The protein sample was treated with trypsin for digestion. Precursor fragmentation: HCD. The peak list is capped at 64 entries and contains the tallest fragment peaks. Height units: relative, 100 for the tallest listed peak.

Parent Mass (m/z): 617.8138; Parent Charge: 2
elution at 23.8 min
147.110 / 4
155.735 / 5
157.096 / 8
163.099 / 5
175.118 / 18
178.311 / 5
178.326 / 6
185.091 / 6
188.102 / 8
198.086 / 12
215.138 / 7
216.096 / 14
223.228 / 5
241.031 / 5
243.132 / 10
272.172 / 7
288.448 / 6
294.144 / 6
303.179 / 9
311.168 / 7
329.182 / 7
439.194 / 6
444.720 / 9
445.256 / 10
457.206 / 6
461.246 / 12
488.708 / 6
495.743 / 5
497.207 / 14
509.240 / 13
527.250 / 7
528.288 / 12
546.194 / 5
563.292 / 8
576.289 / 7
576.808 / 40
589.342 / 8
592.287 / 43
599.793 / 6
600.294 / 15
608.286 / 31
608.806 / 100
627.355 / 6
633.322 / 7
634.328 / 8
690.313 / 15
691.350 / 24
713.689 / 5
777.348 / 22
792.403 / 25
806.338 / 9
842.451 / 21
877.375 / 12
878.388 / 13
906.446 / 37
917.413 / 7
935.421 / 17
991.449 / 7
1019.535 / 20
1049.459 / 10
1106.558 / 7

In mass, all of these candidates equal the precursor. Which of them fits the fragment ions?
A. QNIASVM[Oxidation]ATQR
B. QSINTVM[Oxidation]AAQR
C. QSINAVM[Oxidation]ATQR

Answer: B

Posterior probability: 99%
Peak identities: 175.118: y1 +R, 303.179: y2 +Q, 445.256: y4 +AA, 592.287: y5 +M[Oxidation], 691.350: y6 +V, 792.403: y7 +T, 906.446: y8 +N, 1019.535: y9 +I, 1106.558: y10 +S, 216.096: b2 +QS, 329.182: b3 +I, 528.288: y5-CH4SO, 627.355: y6-CH4SO, 842.451: y8-CH4SO, 444.720: y8-H2O^2, 198.086: b2-H2O, 311.168: b3-H2O, 527.250: b5-NH3, 188.102: a2, 608.806: precursor-H2O^2